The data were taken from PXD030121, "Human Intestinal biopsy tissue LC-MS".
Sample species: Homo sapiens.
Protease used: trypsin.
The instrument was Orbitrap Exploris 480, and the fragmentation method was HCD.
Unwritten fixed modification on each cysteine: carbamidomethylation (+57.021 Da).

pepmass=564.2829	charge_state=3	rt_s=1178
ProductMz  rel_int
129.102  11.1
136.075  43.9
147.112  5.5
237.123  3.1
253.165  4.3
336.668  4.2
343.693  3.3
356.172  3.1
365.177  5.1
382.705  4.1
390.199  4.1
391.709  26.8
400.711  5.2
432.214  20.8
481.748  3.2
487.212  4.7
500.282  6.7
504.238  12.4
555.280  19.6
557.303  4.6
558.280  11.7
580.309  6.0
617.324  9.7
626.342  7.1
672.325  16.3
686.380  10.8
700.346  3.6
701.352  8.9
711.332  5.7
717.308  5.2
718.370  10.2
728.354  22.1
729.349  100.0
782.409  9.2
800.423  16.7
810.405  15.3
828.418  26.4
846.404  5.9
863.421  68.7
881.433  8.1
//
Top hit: LRTEGDGVYT(-h2o)LNNEK (uncertain, 45%) or something unlisted (uncertain, 55%)
Measured neutral mass: 1689.827 Da
Interpreted peaks: b7+ at 729.349; y7+ at 863.421; imm(Y) at 136.075; b8+ at 828.418; y7++ at 432.214; a8+ at 800.423; b6+ at 672.325; b8-H2O+ at 810.405; y4+ at 504.238; p-H2O+++ at 558.280; y1-H2O+ at 129.102; y5+ at 617.324; a7+ at 701.352; b4+ at 500.282; y7-NH3+ at 846.404; y13++ at 711.332; y1+ at 147.112; b7++ at 365.177; y4-NH3+ at 487.212; b5+ at 557.303; b2-NH3+ at 253.165; b6++ at 336.668; y3+ at 390.199; y8++ at 481.748; b7-H2O++ at 356.172